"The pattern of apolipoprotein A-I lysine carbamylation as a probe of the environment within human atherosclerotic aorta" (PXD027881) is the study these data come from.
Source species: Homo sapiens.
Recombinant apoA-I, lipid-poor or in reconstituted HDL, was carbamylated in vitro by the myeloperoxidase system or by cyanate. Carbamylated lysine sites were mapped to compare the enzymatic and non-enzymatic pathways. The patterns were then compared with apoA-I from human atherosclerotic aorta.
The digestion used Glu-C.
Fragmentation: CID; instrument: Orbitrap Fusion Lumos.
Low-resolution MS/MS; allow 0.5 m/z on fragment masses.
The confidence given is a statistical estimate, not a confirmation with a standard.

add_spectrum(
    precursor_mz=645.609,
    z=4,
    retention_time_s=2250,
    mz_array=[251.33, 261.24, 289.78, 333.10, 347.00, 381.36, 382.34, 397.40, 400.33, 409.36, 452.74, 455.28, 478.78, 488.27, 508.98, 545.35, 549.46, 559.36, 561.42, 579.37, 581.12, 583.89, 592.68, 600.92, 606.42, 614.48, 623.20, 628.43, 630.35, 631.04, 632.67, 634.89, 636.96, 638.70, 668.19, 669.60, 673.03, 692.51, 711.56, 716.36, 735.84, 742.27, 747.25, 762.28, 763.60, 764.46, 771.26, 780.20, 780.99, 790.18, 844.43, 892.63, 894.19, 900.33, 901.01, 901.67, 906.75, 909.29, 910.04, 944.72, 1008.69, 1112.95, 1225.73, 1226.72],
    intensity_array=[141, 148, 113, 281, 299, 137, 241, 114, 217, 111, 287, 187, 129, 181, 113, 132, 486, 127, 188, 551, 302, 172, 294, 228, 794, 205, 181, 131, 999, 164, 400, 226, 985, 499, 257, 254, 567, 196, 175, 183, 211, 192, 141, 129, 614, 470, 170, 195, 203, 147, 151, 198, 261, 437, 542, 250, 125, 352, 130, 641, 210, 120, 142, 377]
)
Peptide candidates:
- ALRTHLAPYSDELRQRLAARLE	99%
Elemental formula: C112H187N37O33
Theoretical neutral mass: 2578.4092 Da
Share of listed intensity explained: 39%
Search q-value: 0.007
Protein match: Apolipoprotein A-I (APOA1, P02647)
Location: 182-203
Protein's organism: Homo sapiens
Ions assigned: 630.35 y(16)+++; 636.96 b(16)+++; 606.42 y(15)+++; 944.72 y(16)++; 763.60 b(7); 579.37 b(5); 909.29 y(15)++; 347.00 b(6)++; 382.34 b(7)++; 735.84 y(12)++; 692.51 b(6); 561.42 b(5)-H2O; 488.27 y(4); 261.24 y(2); 1225.73 y(10) or b(11); 747.25 y(19)+++; 478.78 y(8)++; 559.36 y(5)